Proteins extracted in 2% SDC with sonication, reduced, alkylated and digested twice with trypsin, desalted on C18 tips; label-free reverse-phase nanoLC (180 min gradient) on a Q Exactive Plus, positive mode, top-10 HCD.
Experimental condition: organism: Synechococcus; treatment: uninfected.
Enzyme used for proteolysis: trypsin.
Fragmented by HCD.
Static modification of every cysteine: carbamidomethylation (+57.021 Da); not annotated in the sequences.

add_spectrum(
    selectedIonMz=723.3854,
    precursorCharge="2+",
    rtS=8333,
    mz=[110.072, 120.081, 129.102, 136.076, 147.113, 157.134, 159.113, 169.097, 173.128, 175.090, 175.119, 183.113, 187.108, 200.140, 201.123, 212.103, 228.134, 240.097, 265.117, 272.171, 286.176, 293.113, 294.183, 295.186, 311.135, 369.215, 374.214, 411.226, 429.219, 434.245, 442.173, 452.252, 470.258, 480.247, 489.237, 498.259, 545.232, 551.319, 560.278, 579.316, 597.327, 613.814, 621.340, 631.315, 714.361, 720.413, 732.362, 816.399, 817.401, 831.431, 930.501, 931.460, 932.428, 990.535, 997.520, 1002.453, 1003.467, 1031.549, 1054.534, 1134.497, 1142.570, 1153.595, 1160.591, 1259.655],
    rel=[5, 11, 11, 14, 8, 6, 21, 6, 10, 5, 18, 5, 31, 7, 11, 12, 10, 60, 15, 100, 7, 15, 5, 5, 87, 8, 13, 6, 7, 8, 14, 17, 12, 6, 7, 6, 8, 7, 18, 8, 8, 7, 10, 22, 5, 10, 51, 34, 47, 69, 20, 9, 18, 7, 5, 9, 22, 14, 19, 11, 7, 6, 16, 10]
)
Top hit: SVVT(+27.99)TVVTAADAAGR, 0.80 or SVVTT(+27.99)VVTAADAAGR, 0.10
Positional isomers that this scan does not fully resolve.
Observed mass: 1444.756 Da
What each peak is (top candidate): y(1) (175.12); y(4) (374.21); y(5) (489.24); y(6) (560.28); y(7) (631.32); y(8) (732.36); y(9) (831.43); y(10) (930.50); y(11) (1031.55); y(12) (1160.59); y(13) (1259.66); b(2) (187.11); b(3) (286.18); y(12)-H2O (1142.57); b(2)-H2O (169.10); b(5)-H2O (498.26); b(6)-H2O (597.33); b(11)-H2O (1054.53); a(2) (159.11)